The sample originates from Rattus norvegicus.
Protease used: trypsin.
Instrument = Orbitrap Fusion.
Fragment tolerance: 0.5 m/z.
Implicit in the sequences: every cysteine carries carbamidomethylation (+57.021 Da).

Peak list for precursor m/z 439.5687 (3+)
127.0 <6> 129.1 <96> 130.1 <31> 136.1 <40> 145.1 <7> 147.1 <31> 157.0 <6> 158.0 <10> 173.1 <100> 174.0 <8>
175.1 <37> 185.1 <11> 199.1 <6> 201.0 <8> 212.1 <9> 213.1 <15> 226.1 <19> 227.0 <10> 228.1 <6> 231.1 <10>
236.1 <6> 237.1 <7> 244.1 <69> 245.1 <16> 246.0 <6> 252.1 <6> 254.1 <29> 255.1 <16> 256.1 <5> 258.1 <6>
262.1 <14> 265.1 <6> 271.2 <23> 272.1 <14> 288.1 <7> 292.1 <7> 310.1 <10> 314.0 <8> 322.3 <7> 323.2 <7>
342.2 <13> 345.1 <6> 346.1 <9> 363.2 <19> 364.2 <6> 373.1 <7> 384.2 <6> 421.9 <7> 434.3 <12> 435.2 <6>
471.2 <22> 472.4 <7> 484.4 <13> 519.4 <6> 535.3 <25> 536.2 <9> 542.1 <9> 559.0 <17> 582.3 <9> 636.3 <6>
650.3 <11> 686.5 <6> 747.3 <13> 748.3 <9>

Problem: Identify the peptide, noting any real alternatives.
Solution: SLNRVPDTATSR
Est. probability: 99%
Lower-ranked matches: none in contention

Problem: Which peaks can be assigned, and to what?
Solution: a2 at 173.1; y2-H2O at 244.1; y1 at 175.1; y5 at 535.3; b4 at 471.2; y3 at 363.2; y10(2+) at 559.0; y2 at 262.1; y7 at 747.3; y4 at 434.3; y6 at 650.3; y3-NH3 at 346.1; y5 13C at 536.2; b2 at 201.0; b4(2+) at 236.1; y3 13C at 364.2

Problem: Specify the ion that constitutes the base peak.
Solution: The signal at m/z 173.1 corresponds to a2, namely the first 2 residues (SL), charge 1+, minus CO.

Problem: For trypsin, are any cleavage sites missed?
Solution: 1, C-terminal to R4.

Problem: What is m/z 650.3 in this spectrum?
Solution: What appears at m/z 650.3 is y6, namely the last 6 residues (DTATSR), charge 1+.